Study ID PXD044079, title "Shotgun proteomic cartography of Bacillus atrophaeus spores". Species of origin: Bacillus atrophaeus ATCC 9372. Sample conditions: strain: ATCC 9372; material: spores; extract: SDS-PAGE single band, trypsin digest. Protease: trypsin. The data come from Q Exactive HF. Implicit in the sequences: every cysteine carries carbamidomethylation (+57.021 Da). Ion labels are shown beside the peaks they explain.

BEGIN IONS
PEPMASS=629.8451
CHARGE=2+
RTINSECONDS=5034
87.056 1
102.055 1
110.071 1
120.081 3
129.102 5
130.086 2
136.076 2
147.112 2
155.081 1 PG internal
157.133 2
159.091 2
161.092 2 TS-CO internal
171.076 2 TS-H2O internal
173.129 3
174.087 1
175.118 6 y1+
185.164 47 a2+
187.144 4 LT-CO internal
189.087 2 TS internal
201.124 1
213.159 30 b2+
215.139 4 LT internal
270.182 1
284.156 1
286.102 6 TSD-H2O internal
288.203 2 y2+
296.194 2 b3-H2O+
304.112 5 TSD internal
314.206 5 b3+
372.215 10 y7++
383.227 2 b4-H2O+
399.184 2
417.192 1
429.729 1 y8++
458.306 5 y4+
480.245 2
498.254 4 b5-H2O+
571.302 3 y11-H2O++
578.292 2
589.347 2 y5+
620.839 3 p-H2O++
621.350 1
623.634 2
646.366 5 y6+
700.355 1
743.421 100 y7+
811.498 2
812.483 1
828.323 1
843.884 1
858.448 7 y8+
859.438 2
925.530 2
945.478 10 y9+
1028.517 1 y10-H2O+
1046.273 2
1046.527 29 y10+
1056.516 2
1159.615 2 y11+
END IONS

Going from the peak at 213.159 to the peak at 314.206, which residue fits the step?
The residue mass of threonine (T) is 101.048, which matches the gap of 101.047.

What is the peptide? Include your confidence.
VLTSDPGMGIIR
Estimated probability: 0.99

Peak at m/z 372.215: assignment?
m/z 372.215 is due to y7++, that is, the last 7 residues (PGMGIIR), charge 2+.